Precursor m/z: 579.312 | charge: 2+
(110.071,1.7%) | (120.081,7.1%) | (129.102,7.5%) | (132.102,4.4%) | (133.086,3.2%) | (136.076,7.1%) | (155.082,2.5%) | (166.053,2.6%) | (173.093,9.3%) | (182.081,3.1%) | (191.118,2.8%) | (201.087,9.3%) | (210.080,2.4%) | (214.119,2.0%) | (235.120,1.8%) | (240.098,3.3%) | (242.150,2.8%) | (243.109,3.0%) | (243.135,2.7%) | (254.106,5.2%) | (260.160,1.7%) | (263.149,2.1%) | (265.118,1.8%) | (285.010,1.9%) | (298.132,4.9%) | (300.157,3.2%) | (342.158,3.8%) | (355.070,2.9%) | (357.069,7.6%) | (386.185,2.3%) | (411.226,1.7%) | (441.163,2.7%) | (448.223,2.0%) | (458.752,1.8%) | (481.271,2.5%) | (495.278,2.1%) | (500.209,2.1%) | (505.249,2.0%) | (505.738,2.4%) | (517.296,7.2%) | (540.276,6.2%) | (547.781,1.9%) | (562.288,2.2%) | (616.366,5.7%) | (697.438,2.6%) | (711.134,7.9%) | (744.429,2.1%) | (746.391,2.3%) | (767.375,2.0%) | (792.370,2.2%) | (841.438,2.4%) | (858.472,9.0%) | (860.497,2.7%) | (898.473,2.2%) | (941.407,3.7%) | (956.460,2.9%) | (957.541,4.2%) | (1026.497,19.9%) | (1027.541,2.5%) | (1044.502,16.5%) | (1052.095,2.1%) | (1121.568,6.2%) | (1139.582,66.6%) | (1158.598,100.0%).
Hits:
1. AEVNQVKEQL	very high, 99%
Modified residues: none | Monoisotopic mass: 1156.6088 Da | Intensity explained: 16% | Cleavages seen: 7 of 9 | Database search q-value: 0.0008 | Organism: Homo sapiens
Ions assigned: 173.093 is a2 | 201.087 is b2 | 858.472 is y7 | 517.296 is y4 | 616.366 is y5 | 132.102 is y1 | 957.541 is y8 | 300.157 is b3 | 242.150 is y2-H2O | 243.135 is y2-NH3 | 841.438 is y7-NH3 | 898.473 is b8 | 744.429 is y6 | 505.249 is b9-NH3^2+ | 260.160 is y2

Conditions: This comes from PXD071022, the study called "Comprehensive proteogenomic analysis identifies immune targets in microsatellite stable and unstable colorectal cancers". Sample species: Homo sapiens. The peptides under study were measured in the absence of a protease digestion step. Acquisition was done on Orbitrap Ascend.